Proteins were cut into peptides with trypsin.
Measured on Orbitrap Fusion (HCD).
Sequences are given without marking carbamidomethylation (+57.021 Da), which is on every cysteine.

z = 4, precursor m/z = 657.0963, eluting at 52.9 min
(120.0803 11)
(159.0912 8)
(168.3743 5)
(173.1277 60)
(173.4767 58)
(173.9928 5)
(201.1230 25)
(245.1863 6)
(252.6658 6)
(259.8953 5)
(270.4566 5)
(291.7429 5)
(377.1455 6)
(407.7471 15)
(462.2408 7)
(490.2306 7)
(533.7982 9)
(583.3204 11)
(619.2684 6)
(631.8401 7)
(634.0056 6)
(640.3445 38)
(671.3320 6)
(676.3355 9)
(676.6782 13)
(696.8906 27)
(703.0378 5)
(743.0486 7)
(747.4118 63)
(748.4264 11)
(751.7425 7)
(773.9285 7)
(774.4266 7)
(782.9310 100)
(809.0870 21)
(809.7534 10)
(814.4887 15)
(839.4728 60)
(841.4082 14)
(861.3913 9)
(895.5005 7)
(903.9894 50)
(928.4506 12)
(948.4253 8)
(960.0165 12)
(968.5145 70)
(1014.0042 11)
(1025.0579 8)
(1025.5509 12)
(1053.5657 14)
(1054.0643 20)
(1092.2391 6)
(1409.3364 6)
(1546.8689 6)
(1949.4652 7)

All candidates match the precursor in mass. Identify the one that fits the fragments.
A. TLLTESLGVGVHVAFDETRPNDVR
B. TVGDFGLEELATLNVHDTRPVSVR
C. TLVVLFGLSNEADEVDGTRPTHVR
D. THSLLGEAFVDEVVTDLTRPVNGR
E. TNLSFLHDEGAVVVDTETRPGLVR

B
Ion matches (b and y): 0 for A, 16 for B, 0 for C, 0 for D and 1 for E.

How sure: very high, 99%
Ions assigned: 120.0803 (F immonium) | 173.1277 (a2) | 201.1230 (b2) | 377.1455 (int(GDFG)) | 407.7471 (y7++) | 583.3204 (y10++) | 631.8401 (y11-NH3++) | 640.3445 (y11++) | 696.8906 (y12++) | 747.4118 (y13++) | 751.7425 (y20+++) | 773.9285 (y14-H2O++) | 774.4266 (y14-H2O++ M+1) | 782.9310 (y14++) | 809.0870 (y22+++) | 814.4887 (y7) | 839.4728 (y15++) | 903.9894 (y16++) | 948.4253 (b9) | 968.5145 (y17++) | 1025.0579 (y18++) | 1025.5509 (y18++ M+1) | 1053.5657 (y19++) | 1054.0643 (y19++ M+1)